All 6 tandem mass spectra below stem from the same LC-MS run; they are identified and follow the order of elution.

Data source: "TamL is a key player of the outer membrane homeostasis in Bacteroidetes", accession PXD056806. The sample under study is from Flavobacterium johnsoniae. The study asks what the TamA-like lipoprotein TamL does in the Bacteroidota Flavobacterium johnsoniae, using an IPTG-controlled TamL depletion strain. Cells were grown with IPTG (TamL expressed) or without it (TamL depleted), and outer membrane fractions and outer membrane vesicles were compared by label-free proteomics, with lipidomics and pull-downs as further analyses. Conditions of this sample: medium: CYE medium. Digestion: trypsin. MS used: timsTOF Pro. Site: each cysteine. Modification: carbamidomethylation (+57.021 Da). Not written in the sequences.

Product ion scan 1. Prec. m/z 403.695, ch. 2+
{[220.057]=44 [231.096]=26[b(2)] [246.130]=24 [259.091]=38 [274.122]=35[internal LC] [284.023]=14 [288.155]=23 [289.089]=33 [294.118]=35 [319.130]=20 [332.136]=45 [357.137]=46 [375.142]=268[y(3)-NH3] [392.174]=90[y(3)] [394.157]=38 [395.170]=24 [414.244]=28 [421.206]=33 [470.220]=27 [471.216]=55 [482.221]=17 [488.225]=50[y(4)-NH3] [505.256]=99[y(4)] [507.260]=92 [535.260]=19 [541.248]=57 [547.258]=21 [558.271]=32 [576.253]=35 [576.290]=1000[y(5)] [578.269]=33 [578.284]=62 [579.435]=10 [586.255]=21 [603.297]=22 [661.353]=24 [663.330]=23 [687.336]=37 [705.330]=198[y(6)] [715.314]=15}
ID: TEALCGR 0.99
Precursor neutral mass: 805.375 Da

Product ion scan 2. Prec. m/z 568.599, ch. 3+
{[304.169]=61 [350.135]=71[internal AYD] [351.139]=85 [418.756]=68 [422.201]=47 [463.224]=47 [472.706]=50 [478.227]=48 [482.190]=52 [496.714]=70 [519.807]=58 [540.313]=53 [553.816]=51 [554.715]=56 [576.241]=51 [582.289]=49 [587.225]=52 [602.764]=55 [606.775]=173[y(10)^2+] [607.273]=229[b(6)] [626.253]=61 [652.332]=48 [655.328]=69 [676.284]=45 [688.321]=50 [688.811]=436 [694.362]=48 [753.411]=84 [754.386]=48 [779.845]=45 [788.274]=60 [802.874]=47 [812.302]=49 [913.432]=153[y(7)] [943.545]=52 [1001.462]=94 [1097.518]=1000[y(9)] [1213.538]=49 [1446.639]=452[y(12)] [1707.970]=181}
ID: TGVAYDPSCVDHQVR 0.90
Precursor neutral mass: 1702.775 Da

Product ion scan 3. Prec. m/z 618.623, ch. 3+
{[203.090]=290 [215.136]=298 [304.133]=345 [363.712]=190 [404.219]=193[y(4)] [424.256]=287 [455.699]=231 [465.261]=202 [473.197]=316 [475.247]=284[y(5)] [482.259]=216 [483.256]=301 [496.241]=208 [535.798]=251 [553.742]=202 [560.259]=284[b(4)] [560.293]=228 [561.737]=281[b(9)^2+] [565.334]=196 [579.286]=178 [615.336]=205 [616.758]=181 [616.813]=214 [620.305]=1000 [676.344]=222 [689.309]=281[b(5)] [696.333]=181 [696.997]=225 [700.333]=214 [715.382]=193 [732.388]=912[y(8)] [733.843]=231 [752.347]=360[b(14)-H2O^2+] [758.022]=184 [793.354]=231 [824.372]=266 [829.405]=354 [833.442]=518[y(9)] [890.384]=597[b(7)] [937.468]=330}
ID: HFQFESNMTLSGAAADK 0.90
Precursor neutral mass: 1852.847 Da

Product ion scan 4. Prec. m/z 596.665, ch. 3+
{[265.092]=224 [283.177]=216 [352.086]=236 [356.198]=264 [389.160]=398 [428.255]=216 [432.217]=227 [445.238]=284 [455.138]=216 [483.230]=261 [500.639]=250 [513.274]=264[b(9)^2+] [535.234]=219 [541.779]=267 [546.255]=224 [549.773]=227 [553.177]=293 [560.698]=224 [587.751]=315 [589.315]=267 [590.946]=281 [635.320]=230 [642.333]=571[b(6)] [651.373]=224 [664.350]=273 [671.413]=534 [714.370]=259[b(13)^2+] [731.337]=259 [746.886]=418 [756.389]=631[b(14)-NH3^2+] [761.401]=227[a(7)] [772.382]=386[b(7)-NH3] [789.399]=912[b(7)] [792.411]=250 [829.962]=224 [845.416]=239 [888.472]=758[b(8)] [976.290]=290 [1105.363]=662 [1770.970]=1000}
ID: RANVSNFVHTISTTIK 0.90
Precursor neutral mass: 1786.973 Da

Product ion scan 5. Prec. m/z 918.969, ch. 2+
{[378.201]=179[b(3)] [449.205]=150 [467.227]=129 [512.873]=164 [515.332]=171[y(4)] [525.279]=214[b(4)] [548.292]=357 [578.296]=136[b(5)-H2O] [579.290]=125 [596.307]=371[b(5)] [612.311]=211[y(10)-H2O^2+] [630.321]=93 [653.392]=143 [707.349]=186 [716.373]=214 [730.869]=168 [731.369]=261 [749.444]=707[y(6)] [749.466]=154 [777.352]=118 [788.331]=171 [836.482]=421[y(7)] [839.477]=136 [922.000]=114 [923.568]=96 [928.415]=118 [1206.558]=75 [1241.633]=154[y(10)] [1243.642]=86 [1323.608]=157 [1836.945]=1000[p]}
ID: TIYFAFEESPHQLVR 0.90
Precursor neutral mass: 1835.923 Da

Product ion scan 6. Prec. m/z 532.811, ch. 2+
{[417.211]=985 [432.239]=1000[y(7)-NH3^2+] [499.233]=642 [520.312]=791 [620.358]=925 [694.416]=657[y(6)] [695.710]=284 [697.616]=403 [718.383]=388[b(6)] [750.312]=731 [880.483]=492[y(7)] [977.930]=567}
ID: ALWYLALSK 0.90
Precursor neutral mass: 1063.607 Da